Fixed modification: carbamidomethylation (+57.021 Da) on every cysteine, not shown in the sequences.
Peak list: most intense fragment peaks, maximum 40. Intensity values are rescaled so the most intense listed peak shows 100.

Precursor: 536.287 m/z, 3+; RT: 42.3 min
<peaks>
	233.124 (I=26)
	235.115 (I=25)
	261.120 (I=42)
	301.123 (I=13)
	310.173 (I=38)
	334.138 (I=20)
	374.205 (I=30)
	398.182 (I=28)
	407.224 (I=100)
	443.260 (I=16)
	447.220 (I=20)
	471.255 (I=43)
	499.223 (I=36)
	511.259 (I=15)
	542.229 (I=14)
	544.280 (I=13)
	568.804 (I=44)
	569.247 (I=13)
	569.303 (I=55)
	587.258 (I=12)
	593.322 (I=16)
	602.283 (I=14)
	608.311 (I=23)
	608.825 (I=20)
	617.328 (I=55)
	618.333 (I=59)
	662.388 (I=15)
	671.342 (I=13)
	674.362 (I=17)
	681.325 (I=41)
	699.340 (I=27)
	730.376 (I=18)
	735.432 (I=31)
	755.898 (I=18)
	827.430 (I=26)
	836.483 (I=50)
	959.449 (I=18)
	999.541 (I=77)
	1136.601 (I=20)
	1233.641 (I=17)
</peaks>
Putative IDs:
  PYIPHYTSLKPYK - 0.99
Theoretical neutral mass: 1605.8555 Da
Share of listed intensity explained: 67%
Bonds covered: 9 of 12
Observed mass: 1605.839 Da
Specificity: one end was not made by the enzyme
Peak identities: a2 (233.12), internal PH (235.12), b2 (261.12), y2 (310.17), b3 (374.21), y3 (407.22), a4 (443.26), b4 (471.26), internal PHYT (499.22), internal YIPH (511.26), y9(2+) (568.80), y9(2+) M+1 (569.30), b5 (608.31), y10(2+) (617.33), internal PHYTSL (699.34), y6 (735.43), y7 (836.48), b8 (959.45), y8 (999.54), y9 (1136.60), y10 (1233.64)

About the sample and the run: Experimental condition: organism: Macaca fascicularis; material: sperm. enzyme=trypsin. The experiment used timsTOF Pro as its mass spectrometer.